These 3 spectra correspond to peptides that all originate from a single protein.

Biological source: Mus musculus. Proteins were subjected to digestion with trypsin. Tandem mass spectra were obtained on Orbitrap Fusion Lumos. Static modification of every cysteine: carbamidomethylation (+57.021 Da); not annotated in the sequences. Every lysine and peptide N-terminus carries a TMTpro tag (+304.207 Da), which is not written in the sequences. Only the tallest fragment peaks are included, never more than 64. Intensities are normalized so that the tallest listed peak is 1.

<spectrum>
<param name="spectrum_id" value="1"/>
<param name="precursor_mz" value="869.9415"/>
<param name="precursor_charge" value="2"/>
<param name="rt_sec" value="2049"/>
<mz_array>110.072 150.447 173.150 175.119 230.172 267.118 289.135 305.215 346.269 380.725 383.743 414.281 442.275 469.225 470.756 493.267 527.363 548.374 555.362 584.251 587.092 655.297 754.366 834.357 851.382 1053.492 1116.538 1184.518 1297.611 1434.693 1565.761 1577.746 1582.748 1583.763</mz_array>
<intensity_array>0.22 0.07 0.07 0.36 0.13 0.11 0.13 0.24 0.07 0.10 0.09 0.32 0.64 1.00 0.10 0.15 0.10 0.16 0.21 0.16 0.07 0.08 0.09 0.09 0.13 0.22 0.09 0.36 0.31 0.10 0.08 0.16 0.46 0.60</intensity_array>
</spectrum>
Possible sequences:
- HIMGQNVADYMR, probability 99%
Identified fragments: 110.072 immonium H; 175.119 y1; 289.135 y2-NH3; 305.215 whole tag; 414.281 a1; 442.275 b1; 469.225 y3; 493.267 b6 2+; 527.363 a2; 555.362 b2; 584.251 y4; 655.297 y5; 754.366 y6; 851.382 y7-NH3; 1053.492 y9; 1184.518 y10; 1297.611 y11

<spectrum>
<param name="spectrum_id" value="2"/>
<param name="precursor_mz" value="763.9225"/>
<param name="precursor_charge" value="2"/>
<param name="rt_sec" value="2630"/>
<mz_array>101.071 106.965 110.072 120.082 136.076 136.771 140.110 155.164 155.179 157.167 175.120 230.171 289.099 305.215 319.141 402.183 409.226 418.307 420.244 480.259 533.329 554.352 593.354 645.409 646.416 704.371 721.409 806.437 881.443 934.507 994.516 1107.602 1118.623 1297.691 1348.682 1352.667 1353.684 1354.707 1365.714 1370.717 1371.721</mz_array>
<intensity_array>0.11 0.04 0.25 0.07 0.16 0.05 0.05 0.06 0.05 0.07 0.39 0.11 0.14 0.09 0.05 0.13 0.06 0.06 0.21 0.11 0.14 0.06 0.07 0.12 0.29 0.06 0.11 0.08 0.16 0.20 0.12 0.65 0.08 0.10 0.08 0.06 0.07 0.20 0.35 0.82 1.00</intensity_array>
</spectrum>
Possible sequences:
- DIICQIAYAR, probability 99%
Identified fragments: 101.071 immonium Q; 136.076 immonium Y; 175.120 y1; 305.215 whole tag; 402.183 internal-ICQ; 409.226 y3; 420.244 b1; 480.259 y4; 533.329 b2; 593.354 y5; 646.416 b3; 704.371 y6-NH3; 721.409 y6; 806.437 b4; 881.443 y7; 934.507 b5; 994.516 y8; 1107.602 y9; 1118.623 b7

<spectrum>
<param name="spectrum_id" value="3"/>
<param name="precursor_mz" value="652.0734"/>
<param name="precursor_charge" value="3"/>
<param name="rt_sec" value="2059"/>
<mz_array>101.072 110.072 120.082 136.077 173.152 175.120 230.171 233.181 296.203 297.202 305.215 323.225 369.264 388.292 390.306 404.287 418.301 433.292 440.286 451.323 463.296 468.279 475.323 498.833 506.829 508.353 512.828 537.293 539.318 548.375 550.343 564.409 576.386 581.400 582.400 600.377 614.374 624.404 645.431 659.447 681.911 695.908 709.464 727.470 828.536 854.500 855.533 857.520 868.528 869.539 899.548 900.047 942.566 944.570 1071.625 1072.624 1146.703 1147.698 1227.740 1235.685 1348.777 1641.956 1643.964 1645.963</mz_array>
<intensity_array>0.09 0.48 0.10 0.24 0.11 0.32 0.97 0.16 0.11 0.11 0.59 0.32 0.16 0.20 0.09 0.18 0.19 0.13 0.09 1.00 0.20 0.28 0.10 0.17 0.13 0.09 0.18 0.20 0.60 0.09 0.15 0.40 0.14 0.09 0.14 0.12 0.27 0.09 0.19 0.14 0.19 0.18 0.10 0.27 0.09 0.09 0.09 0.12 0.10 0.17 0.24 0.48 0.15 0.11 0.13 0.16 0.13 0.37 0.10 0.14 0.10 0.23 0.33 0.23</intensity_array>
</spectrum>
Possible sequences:
- KQFSQYIK, probability 99%
Identified fragments: 101.072 immonium Q; 120.082 immonium F; 136.077 immonium Y; 305.215 whole tag; 369.264 b1 2+; 433.292 b2 2+; 451.323 y1; 506.829 b3 2+; 550.343 b4 2+; 564.409 y2; 614.374 b5 2+; 695.908 b6 2+; 709.464 y3-H2O; 727.470 y3; 855.533 y4; 942.566 y5; 1071.625 y6-H2O; 1072.624 y6-H2O 13C; 1227.740 b5

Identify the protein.
Large ribosomal subunit protein uL18 (Rpl5, P47962).

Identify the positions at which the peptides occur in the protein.
DIICQIAYAR (59-68), HIMGQNVADYMR (198-209), KQFSQYIK (221-228).

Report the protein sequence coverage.
The peptides cover 30 of the 297 residues, i.e. 10%.